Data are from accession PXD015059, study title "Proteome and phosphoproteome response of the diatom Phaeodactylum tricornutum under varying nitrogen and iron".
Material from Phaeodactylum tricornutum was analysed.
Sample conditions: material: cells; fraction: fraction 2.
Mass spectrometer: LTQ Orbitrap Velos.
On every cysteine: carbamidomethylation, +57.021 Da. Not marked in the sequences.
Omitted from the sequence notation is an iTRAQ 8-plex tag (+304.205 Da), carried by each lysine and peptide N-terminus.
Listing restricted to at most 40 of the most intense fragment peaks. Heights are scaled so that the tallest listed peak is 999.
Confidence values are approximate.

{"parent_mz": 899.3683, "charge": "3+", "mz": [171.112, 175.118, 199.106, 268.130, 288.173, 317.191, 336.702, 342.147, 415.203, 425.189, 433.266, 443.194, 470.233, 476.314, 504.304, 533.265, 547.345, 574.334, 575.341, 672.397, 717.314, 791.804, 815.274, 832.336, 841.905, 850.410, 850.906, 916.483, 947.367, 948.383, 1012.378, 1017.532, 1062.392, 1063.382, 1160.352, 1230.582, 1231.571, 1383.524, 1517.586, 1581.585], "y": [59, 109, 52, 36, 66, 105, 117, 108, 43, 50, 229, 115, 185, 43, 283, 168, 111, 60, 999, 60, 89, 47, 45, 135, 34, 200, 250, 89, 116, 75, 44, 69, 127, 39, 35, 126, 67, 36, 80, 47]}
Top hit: QAAPPM(+15.99)TPTSSM(+15.99)DDDS(+79.97)DSEAAR
Confidence: fair, 75%
Could also be: QAAPP(+15.99)MTPTSSM(+15.99)DDDS(+79.97)DSEAAR - speculative, 10%; QAAPPM(+15.99)TP(+15.99)TSSMDDDS(+79.97)DSEAAR - speculative, 10%
Positional isomers that this scan does not fully resolve.
Measured neutral mass: 2695.083 Da
What each peak is, taking the likeliest candidate: b3 at 575.341; b2 at 504.304; b1 at 433.266; y5 at 533.265; y8-H3PO4 at 832.336; y10-H3PO4 at 1062.392; y9-H3PO4 at 947.367; internal PPM(+15.99)T at 443.194; a3 at 547.345; y1 at 175.118; internal PPM(+15.99) at 342.147; y3 at 317.191; b6 at 916.483; y7-H3PO4 at 717.314; y9-H3PO4 13C at 948.383; b7 at 1017.532; b4 at 672.397; internal TP-CO at 171.112; internal TP at 199.106; y15-H3PO4 at 1581.585; y7 at 815.274; y19-H3PO4^2 at 1012.378; a2 at 476.314; y10-H3PO4 13C at 1063.382; y10 at 1160.352